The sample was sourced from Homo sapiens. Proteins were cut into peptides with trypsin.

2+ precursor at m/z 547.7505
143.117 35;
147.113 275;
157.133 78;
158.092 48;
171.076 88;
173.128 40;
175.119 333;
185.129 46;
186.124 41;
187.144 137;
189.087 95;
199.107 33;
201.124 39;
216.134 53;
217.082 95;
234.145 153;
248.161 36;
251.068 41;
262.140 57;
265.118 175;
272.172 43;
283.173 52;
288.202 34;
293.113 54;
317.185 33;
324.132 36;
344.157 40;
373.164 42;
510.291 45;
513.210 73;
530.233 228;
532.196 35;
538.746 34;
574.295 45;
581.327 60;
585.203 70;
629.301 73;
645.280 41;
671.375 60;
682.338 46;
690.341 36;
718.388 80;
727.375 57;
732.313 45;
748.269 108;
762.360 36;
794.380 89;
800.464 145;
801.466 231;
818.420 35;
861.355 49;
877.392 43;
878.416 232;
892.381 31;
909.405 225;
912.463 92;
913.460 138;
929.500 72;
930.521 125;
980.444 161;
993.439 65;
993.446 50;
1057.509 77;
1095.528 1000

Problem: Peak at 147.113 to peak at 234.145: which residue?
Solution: With a residue mass of 87.032, serine (S) matches the gap of 87.032.

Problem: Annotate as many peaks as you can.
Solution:
147.113 → y1 +K
234.145 → y2 +S
510.291 → y4 +YL
581.327 → y5 +A
718.388 → y6 +H
878.416 → y8 +GC
993.446 → y9 +D
217.082 → b2 +TD
585.203 → b6
748.269 → b7 +Y
861.355 → b8 +L
216.134 → y2-18
189.087 → a2
538.746 → prec-18(2+)

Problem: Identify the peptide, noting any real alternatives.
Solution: TDGCHAYLSK
Chance of being right: 0.99